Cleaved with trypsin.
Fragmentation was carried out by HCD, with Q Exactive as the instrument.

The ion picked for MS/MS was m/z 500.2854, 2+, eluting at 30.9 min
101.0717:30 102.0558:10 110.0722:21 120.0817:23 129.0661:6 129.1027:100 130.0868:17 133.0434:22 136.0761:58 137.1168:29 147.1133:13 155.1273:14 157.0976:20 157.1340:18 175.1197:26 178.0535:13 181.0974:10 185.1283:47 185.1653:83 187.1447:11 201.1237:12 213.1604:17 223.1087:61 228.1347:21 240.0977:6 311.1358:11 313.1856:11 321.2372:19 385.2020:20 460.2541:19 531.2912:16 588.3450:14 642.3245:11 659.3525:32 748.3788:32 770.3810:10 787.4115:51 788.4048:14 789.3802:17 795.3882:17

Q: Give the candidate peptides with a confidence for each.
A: LVQQAFQR(+10)
Certainty: very strong, 99%

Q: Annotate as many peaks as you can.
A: {"185.1283": "y(1)", "313.1856": "y(2)", "460.2541": "y(3)", "531.2912": "y(4)", "659.3525": "y(5)", "787.4115": "y(6)", "213.1604": "b(2)", "642.3245": "y(5)-NH3", "770.3810": "y(6)-NH3", "185.1653": "a(2)", "101.0717": "Q immonium", "120.0817": "F immonium"}

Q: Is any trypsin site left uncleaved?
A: No.

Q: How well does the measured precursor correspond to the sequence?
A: Calculation gives m/z 500.2841, hence an error of +2.6 ppm.

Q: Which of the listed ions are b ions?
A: b2.